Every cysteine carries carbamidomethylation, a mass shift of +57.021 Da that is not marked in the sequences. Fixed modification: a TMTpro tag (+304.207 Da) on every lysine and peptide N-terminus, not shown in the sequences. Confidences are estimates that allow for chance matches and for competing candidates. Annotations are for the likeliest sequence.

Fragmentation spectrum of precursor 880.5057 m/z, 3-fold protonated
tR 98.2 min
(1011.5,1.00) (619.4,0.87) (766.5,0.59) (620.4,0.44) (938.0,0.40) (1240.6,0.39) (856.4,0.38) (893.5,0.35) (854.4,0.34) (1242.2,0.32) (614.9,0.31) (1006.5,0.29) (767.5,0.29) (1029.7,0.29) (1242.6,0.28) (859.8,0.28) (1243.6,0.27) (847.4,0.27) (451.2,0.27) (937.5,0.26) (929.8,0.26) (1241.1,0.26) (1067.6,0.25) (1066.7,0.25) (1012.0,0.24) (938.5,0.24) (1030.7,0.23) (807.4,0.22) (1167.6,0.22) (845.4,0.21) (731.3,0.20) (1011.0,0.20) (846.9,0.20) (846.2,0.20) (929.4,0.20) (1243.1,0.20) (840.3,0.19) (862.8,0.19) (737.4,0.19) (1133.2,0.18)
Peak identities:
451.2,y1
619.4,y3
766.5,y4
929.8,y5
1066.7,y6
1167.6,y7
862.8,y13++
1012.0,y16++
856.4,b15++
938.0,b16++
1011.5,b17++
614.9,b11-H2O++
620.4,y3 isotope
767.5,y4 isotope
Best candidate: AVAAELGATTGLLTHYFPAK (90%)
Modified residues: only the fixed ones
Elemental formula: C110[13C]14H197N25[15N]4O33
Calculated mass: 2638.4980 Da
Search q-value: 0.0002
Source protein: TetR-family transcriptional regulator (KY5_7086, A0A291QKV3)
Location: 35-54
Residues the ladder does not order: A1-A4, E5-G7, A8-L13, P18-A19

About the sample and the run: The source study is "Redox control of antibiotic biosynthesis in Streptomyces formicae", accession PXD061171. Taxon: Streptomyces formicae. The peptides result from digestion with trypsin. MS2 spectra: CID, acquired on Orbitrap Eclipse. Low-resolution MS/MS; allow 0.5 m/z on fragment masses.